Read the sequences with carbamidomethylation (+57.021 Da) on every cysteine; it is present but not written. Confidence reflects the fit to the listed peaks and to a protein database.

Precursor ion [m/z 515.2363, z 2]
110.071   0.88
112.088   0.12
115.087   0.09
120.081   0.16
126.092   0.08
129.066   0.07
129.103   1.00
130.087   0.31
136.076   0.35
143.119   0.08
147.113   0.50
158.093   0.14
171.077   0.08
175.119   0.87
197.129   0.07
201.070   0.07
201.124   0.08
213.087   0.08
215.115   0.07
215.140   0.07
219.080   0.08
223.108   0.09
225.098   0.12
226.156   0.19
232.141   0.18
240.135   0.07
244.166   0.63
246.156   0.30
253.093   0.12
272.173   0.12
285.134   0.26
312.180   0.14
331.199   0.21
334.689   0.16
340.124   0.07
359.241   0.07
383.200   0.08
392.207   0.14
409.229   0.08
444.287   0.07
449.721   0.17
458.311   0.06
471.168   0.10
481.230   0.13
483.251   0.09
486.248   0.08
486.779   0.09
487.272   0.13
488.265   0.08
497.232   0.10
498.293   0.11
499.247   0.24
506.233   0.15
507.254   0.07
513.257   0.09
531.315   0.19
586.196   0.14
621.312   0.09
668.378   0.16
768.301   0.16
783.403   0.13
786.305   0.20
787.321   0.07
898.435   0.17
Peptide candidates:
1) MN(+0.98)DHSISPK, 0.99
Mods: deamidation on N2 | Elemental formula: C42H68N12O16S | Calculated mass: 1028.4597 Da | Precursor mass error: -1.6 ppm | Intensity explained: 51% | Bond coverage: 8 of 8 | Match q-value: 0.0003 | Protein match: Transferrin (692564, O97158) | Residues: 158-166 | Protein's organism: Bombyx mori
Matched peaks: immonium H = 110.071, y1-H2O = 129.103, y1-NH3 = 130.087, y1 = 147.113, a2 = 219.080, y2-H2O = 226.156, y2 = 244.166, y3 = 331.199, y6 2+ = 334.689, internal-DHS = 340.124, y7-H2O 2+ = 383.200, y7 2+ = 392.207, y4 = 444.287, y8 2+ = 449.721, parent-H2O 2+ = 506.233, y5 = 531.315, b5 = 586.196, y6 = 668.378, b7-H2O = 768.301, y7 = 783.403, b7 = 786.305, y8 = 898.435

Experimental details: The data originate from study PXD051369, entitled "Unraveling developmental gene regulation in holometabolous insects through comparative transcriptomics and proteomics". The analysed material came from Bombyx mori. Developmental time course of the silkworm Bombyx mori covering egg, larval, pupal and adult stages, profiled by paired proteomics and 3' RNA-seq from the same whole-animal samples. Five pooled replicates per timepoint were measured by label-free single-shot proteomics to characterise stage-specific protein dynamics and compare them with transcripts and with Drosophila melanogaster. Experimental condition: material: whole animal; time: pupa, day 3 post-pupation; stage: pupa. The protease here was trypsin. Fragmentation: HCD; instrument: Orbitrap Exploris 480.